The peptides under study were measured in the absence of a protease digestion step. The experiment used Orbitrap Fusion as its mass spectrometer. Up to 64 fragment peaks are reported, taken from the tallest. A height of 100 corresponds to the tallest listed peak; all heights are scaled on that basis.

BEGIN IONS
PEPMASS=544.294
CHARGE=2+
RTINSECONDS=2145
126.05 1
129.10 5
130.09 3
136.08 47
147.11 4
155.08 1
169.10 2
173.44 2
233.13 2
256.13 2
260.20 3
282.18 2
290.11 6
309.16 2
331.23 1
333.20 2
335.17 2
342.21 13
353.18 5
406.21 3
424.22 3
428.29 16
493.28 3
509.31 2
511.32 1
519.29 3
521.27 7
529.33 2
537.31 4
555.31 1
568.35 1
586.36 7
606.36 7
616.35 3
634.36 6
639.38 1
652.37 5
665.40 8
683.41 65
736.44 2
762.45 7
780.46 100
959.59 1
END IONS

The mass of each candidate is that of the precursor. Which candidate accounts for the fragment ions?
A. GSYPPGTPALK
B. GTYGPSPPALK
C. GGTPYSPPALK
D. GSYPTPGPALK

A, GSYPPGTPALK.

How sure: 99%
Interpreted peaks:
y1-H2O: 129.10
y1-NH3: 130.09
imm(Y): 136.08
y1: 147.11
internal PG: 155.08
internal PA: 169.10
internal PGT: 256.13
y2: 260.20
internal PAL: 282.18
b3-H2O: 290.11
y3: 331.23
y7-H2O^2+: 333.20
y7^2+: 342.21
internal PPGT: 353.18
internal PGTPA: 424.22
y4: 428.29
y5-H2O: 511.32
internal PPGTPA: 521.27
y5: 529.33
internal PGTPAL: 537.31
y6-H2O: 568.35
y6: 586.36
y7-H2O: 665.40
y7: 683.41
y8-H2O: 762.45
y8: 780.46